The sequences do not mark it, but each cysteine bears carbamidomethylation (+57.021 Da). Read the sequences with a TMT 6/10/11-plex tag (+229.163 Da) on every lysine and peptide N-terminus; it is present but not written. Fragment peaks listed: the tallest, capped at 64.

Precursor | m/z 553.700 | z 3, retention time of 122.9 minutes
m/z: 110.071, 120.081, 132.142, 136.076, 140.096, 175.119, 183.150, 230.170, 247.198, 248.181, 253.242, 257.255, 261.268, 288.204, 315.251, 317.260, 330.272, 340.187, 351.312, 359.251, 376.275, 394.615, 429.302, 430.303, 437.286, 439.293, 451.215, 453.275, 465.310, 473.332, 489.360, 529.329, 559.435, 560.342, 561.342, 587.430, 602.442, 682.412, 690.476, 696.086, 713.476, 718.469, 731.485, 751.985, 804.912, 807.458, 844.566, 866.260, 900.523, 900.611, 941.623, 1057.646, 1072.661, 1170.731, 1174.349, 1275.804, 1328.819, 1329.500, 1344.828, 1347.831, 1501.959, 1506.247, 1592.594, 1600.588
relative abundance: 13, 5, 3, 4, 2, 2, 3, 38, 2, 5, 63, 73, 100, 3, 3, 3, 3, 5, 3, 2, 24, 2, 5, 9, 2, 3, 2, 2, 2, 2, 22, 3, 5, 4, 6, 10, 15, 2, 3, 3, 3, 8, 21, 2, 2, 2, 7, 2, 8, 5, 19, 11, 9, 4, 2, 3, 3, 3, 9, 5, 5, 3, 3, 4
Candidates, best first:
  KMPIEIIK - 99%
PTMs: only the fixed ones
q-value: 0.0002
Order taken from the database: none
Marked peaks:
230.17	tag ion
376.28	y_1
489.36	y_2
731.49	y_4
941.62	y_6
602.44	y_3
1057.65	b_5
587.43	b_1
1072.66	y_7
718.47	b_2
844.57	y_5
340.19	int. PIE
559.44	a_1
1170.73	b_6
713.48	y_4-H2O
529.33	b_5(2+)
690.48	a_2
359.25	y_1-NH3

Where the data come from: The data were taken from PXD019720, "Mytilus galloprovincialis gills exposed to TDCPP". Source organism: Mytilus galloprovincialis. Digestion enzyme: trypsin. Source instrument: LTQ Orbitrap Elite.